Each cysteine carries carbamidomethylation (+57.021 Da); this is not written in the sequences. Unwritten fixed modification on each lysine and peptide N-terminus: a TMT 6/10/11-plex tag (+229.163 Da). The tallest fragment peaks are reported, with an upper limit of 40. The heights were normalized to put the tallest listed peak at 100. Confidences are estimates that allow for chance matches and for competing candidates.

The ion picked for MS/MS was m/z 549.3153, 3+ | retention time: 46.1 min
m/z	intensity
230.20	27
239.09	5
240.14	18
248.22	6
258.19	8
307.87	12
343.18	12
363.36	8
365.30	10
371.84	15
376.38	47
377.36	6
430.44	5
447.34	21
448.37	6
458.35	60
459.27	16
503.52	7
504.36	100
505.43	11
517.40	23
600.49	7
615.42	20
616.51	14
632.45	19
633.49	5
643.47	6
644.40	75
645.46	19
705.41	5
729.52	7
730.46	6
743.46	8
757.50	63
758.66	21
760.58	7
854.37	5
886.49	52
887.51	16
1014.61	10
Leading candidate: LDWLEQQGAK (confidence 0.99)
Calculated monoisotopic mass: 1644.9241 Da
Mass error: -0.0 ppm
Matched intensity: 78%
Backbone bonds with an ion: 9 of 9
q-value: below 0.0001
Protein: E3 ubiquitin-protein ligase TRIM31 (Trim31, Q8R0K2)
Organism: Mus musculus
Stretches of unproven order: none
Labelled peaks:
230.20	27	?
239.09	5	?
240.14	18	?
248.22	6	?
258.19	8	?
307.87	12	?
343.18	12	b1
363.36	8	?
365.30	10	?
371.84	15	?
376.38	47	y1
377.36	6	y1+i
430.44	5	?
447.34	21	y2
448.37	6	y2+i
458.35	60	b2
459.27	16	b2+i
503.52	7	?
504.36	100	y3
505.43	11	y3+i
517.40	23	?
600.49	7	b8²⁺
615.42	20	y4-NH3
616.51	14	?
632.45	19	y4
633.49	5	y4+i
643.47	6	y9-H2O²⁺
644.40	75	b3
645.46	19	b3+i
705.41	5	?
729.52	7	a4
730.46	6	?
743.46	8	y5-NH3
757.50	63	b4
758.66	21	b4+i
760.58	7	y5
854.37	5	?
886.49	52	b5
887.51	16	b5+i
1014.61	10	b6

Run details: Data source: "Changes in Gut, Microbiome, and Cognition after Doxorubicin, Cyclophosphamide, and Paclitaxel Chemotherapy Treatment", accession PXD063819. The specimen is from Mus musculus. Digestion enzyme: trypsin. Spectrometer: Orbitrap Eclipse. Fragment tolerance: 0.5 m/z.